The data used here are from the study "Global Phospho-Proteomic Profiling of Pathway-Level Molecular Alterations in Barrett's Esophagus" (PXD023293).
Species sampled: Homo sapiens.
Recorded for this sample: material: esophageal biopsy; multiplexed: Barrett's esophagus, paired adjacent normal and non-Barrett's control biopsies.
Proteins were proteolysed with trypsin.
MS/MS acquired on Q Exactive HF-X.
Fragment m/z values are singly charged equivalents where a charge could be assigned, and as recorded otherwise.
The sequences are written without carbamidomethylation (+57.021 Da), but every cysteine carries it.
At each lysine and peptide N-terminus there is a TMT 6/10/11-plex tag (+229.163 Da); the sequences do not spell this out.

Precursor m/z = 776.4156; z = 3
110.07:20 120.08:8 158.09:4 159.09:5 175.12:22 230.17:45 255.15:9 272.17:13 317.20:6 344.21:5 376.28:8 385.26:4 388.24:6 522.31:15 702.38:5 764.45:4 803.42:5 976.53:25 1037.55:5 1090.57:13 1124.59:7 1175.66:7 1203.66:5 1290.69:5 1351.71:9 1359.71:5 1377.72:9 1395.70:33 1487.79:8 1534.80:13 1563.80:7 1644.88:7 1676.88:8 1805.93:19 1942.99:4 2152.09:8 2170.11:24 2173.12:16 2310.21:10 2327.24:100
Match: NCKDNLSSWLEHLPR
Assignment confidence: 0.99
Molecular formula: C96[13C]8H165N27[15N]2O29S | Mass error: -0.3 ppm | Matched intensity: 70% | Backbone bonds with an ion: 12 of 14 | Protein: Envoplakin (EVPL, Q92817) | Position in protein: 757-771 | Order taken from the database: C2-D4
Ion assignments: 2327.24 -> precursor; 230.17 -> cleaved tag; 976.53 -> b4; 175.12 -> y1; 110.07 -> imm H; 1805.93 -> b11; 522.31 -> y4; 272.17 -> y2; 1090.57 -> b5; 1351.71 -> y11; 1377.72 -> b8; 255.15 -> y2-NH3; 1676.88 -> b10; 1563.80 -> b9; 1124.59 -> y9; 1175.66 -> a6; 1290.69 -> b7; 344.21 -> b1; 1359.71 -> b8-H2O; 159.09 -> imm W; 1203.66 -> b6; 1037.55 -> y8; 385.26 -> y3; 158.09 -> y1-NH3; 764.45 -> y6; 1942.99 -> b12